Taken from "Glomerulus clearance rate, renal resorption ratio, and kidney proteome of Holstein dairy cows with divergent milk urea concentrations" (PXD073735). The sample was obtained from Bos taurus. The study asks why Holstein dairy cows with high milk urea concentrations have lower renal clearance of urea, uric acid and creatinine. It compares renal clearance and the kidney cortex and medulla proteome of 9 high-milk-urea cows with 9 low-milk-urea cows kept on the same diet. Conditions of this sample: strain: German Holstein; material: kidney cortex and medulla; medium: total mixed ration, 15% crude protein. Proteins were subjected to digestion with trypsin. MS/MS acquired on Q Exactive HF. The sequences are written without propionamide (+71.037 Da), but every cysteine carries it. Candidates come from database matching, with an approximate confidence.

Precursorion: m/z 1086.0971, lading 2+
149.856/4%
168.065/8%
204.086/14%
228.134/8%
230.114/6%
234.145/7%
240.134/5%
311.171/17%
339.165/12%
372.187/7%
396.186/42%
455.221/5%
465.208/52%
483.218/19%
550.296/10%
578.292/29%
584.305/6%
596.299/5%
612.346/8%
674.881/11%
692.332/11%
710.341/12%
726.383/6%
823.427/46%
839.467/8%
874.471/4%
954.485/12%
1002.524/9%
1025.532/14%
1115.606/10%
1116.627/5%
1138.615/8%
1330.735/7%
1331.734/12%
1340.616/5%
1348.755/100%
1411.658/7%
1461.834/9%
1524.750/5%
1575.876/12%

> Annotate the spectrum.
{"228.134": "int(IN)", "234.145": "y2", "311.171": "a4", "339.165": "b4", "372.187": "int(GSIN)", "396.186": "b5", "455.221": "a6", "465.208": "b6-H2O", "483.218": "b6", "578.292": "b7-H2O", "596.299": "b7", "612.346": "y5", "674.881": "y12²⁺", "692.332": "b8-H2O", "710.341": "b8", "726.383": "y6", "823.427": "b9", "839.467": "y7", "954.485": "y8", "1025.532": "y9", "1138.615": "y10", "1330.735": "y12-H2O", "1331.734": "y12-NH3", "1348.755": "y12", "1461.834": "y13", "1575.876": "y14"}

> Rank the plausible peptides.
(pyro)-QGGLGSINIPLLADLNHQISK [99%]

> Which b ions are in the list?
b4, b5, b6, b7, b8 and b9.